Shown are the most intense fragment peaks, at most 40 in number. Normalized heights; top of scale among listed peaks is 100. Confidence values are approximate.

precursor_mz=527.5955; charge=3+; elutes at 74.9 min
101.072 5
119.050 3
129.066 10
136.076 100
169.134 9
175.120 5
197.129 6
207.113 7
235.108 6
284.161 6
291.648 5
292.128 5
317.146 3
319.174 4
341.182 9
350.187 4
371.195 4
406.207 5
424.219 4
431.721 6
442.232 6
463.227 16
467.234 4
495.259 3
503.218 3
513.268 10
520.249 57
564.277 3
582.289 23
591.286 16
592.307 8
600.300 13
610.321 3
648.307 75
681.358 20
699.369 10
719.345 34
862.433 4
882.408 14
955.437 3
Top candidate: PVSSAASVYAGAGGSGSR 0.99
Modified residues: none
Molecular formula: C65H105N21O25
Calculated monoisotopic mass: 1579.7590 Da
Precursor mass error: +3.6 ppm
Share of listed intensity explained: 91%
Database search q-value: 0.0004
Source protein: Keratin, type I cytoskeletal 18 (KRT18, P05783)
Location: 28-45
Protein's organism: Homo sapiens
Peak labels: 101.072 (int AG-CO), 129.066 (int AG), 136.076 (Y immonium), 169.134 (a2), 175.120 (y1), 197.129 (b2), 207.113 (int YA-CO), 235.108 (int YA), 284.161 (b3), 292.128 (int YAG), 317.146 (int SSAA), 319.174 (y3), 371.195 (b4), 406.207 (y4), 424.219 (b5-H2O), 442.232 (b5), 463.227 (y5), 495.259 (b6-H2O), 503.218 (y6-NH3), 513.268 (b6), 520.249 (y6), 582.289 (b7-H2O), 591.286 (y7), 600.300 (b7), 648.307 (y8), 681.358 (b8-H2O), 699.369 (b8), 719.345 (y9), 862.433 (b9), 882.408 (y10)

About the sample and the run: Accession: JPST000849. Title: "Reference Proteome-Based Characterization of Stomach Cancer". Organism(s): Homo sapiens. Sample details: strain: MKN-74; material: cells; health: stomach cancer; fraction: fraction 7. Enzyme used for proteolysis: trypsin. Spectra were recorded on Q Exactive using HCD fragmentation.